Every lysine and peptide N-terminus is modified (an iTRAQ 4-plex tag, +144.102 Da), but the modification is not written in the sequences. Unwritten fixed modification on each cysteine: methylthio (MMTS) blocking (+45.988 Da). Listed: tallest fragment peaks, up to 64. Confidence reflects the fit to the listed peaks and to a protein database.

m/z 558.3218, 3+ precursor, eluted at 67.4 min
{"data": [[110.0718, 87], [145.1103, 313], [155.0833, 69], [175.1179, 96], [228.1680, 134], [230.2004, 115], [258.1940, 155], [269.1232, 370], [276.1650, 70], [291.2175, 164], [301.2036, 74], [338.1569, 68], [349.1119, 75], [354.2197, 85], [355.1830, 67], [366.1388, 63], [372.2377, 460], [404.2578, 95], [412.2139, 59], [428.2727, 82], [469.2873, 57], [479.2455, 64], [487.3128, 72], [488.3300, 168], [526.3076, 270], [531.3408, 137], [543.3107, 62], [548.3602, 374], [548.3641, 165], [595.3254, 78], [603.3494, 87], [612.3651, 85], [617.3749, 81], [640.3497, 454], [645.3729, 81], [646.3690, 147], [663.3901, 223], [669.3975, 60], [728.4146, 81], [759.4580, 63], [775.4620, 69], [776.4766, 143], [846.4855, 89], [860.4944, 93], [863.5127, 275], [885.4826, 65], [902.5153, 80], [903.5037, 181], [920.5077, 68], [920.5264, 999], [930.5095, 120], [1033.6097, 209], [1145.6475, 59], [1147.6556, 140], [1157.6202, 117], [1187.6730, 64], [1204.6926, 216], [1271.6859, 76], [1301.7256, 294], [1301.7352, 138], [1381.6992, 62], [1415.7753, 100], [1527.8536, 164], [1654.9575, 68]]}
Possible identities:
  INPGNIGSLDKTR, probability 99%
Mods: only the fixed ones
Mass error: -4.5 ppm
Bonds covered: 12 of 12
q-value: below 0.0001
Measured neutral mass: 1671.944 Da
Order not shown by the fragments: none
Fragment matches:
m/z 145.1103: intact tag
m/z 155.0833: internal-PG
m/z 175.1179: y(1)
m/z 230.2004: a(1)
m/z 258.1940: b(1)
m/z 269.1232: internal-NPG
m/z 276.1650: y(2)
m/z 354.2197: b(2)-H2O
m/z 372.2377: b(2)
m/z 469.2873: b(3)
m/z 526.3076: b(4)
m/z 531.3408: y(3)-NH3
m/z 548.3641: y(3)
m/z 640.3497: b(5)
m/z 645.3729: y(4)-H2O
m/z 646.3690: y(4)-NH3
m/z 663.3901: y(4)
m/z 759.4580: y(5)-NH3
m/z 776.4766: y(5)
m/z 846.4855: y(6)-NH3
m/z 863.5127: y(6)
m/z 902.5153: y(7)-H2O
m/z 903.5037: y(7)-NH3
m/z 920.5264: y(7)
m/z 1033.6097: y(8)
m/z 1147.6556: y(9)
m/z 1204.6926: y(10)
m/z 1301.7256: y(11)
m/z 1415.7753: y(12)

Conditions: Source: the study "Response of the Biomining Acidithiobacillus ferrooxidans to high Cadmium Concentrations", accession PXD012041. Sampled organism(s): Acidithiobacillus ferrooxidans ATCC 53993. Protein cleavage by trypsin. MS/MS acquired on TripleTOF 5600.